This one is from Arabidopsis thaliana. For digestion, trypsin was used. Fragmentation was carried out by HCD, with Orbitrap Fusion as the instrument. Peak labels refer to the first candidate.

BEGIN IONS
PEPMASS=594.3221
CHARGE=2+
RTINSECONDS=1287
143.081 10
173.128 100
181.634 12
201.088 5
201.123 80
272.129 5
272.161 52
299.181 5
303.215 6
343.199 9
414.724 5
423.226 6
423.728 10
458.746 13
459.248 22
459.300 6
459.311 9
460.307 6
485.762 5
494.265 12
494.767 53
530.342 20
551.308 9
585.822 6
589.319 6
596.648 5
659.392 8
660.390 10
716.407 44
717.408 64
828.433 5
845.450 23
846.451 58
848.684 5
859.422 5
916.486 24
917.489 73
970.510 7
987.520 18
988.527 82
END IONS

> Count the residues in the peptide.
12 amino acid residues.

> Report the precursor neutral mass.
The m/z less the proton mass (1.00728), all multiplied by 2, is 1186.630 Da.

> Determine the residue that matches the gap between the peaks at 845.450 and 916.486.
Observed 71.036, residue mass 71.037, matched to alanine (A).

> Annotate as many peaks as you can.
303.215 -> y2 | 459.300 -> y4 | 530.342 -> y5 | 659.392 -> y6 | 716.407 -> y7 | 845.450 -> y8 | 423.226 -> y8^2 | 916.486 -> y9 | 458.746 -> y9^2 | 987.520 -> y10 | 494.265 -> y10^2 | 201.123 -> b2 | 272.161 -> b3 | 343.199 -> b4 | 173.128 -> a2 | 143.081 -> int. AA | 201.088 -> int. AE

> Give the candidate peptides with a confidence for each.
SLAAEGEAGVRK - 99%

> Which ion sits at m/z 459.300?
Assignment for m/z 459.300: y4, i.e. the last 4 residues (GVRK), charge 1+.

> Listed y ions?
y2, y4, y5, y6, y7, y8, y9 and y10.

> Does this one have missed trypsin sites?
Total missed: 1 (after R11).